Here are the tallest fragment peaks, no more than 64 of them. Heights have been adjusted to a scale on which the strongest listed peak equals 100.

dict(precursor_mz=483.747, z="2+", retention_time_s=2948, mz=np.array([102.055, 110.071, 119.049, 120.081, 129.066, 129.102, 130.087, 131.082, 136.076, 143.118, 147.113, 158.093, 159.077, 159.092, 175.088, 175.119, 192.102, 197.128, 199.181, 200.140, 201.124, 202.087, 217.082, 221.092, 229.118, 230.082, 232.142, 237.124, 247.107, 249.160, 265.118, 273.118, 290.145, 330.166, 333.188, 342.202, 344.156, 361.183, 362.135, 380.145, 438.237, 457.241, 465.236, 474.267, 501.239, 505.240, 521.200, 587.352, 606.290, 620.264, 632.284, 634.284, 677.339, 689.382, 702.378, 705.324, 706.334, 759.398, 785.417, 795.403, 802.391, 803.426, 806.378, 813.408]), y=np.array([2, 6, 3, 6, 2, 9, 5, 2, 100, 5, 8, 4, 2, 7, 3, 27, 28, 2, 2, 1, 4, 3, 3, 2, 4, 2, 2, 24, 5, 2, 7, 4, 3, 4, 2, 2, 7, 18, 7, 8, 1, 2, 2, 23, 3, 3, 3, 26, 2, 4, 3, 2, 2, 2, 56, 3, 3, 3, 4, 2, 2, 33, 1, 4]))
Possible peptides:
  YTDLIADR	0.99
Modified residues: none
Theoretical neutral mass: 965.4818 Da
Matched intensity: 71%
Bond coverage: 7 of 7
Peaks accounted for:
immonium Y: 136.076
y1-NH3: 158.093
y1: 175.119
int. DL-CO: 201.124
int. TD: 217.082
int. DL: 229.118
a2: 237.124
b2-H2O: 247.107
b2: 265.118
y2-NH3: 273.118
y2: 290.145
int. TDL: 330.166
int. DLI: 342.202
y3-NH3: 344.156
y3: 361.183
b3-H2O: 362.135
b3: 380.145
y4-NH3: 457.241
y4: 474.267
y5: 587.352
y6: 702.378
y7-H2O: 785.417
y7: 803.426

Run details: Experimental condition: organism: Blastocrithidia nonstop; strain: p57; material: cells; extract: tryptic peptides (FASP). The enzyme used for digestion was trypsin. The instrument was LTQ Orbitrap Elite, and the fragmentation method was HCD.